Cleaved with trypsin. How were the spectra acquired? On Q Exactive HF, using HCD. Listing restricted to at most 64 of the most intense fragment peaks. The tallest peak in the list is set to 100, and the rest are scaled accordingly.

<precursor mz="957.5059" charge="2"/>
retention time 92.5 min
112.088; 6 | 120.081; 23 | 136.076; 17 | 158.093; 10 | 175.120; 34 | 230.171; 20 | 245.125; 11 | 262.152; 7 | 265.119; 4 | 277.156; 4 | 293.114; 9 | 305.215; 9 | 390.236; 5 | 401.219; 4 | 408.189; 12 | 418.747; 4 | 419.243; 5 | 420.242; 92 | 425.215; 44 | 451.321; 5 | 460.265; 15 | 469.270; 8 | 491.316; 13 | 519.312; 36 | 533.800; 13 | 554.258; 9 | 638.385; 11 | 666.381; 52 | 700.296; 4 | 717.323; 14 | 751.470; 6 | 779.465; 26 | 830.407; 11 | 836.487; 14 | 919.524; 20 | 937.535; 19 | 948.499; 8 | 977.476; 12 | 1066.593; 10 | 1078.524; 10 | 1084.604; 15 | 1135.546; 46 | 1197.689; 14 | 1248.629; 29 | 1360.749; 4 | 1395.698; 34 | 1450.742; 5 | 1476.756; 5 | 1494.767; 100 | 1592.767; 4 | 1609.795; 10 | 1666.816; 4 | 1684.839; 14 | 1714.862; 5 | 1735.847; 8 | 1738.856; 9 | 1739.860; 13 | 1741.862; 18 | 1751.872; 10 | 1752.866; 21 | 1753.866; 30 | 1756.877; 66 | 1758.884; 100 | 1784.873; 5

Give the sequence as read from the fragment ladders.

The neutral mass of the precursor (m/z 957.5059, 2+) is 1912.997 Da.

y series, read from the C-terminus, starting from water plus a proton (19.018):
y1 175.120: +156.102 = R
y2 262.152: +87.032 = S
y3 425.215: +163.063 = Y
y4 554.258: +129.043 = E
y5 717.323: +163.065 = Y
y6 830.407: +113.084 = L/I
y7 977.476: +147.069 = F
y8 1078.524: +101.048 = T
y9 1135.546: +57.022 = G
y10 1248.629: +113.083 = L/I
y11 1395.698: +147.069 = F
y12 1494.767: +99.069 = V
Last y -> MH+ (whole peptide): 419.24 = D with the terminal +304.21

The b series is read from the N-terminus and starts from a proton (1.007):
b1 420.242: +419.235 = D with the terminal +304.21
b2 519.312: +99.070 = V
b3 666.381: +147.069 = F
b4 779.465: +113.084 = L/I
b5 836.487: +57.022 = G
b6 937.535: +101.048 = T
b7 1084.604: +147.069 = F
b8 1197.689: +113.085 = L/I
b9 1360.749: +163.060 = Y

Matched to [TMTpro]-DVFLGTFLYEYSR, 1912.990 Da calc. The steps do not tell L from I, so the letters chosen there are not shown by the ladders.

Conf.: 99%
Peak assignments:
1494.767	y12
420.242	b1
666.381	b3
1135.546	y9
425.215	y3
519.312	b2
1395.698	y11
175.120	y1
1248.629	y10
779.465	b4
120.081	F immonium
919.524	b6-H2O
937.535	b6
136.076	Y immonium
1084.604	b7
836.487	b5
717.323	y5
1197.689	b8
491.316	a2
408.189	y3-NH3
977.476	y7
245.125	y2-NH3
830.407	y6
638.385	a3
158.093	y1-NH3
1078.524	y8
1066.593	b7-H2O
554.258	y4
305.215	cleaved tag
293.114	internal-YE
948.499	p-H2O++
262.152	y2
112.088	R-NH3 immonium
751.470	a4
1476.756	y12-H2O
277.156	internal-LY
265.119	internal-YE-CO
700.296	y5-NH3
1360.749	b9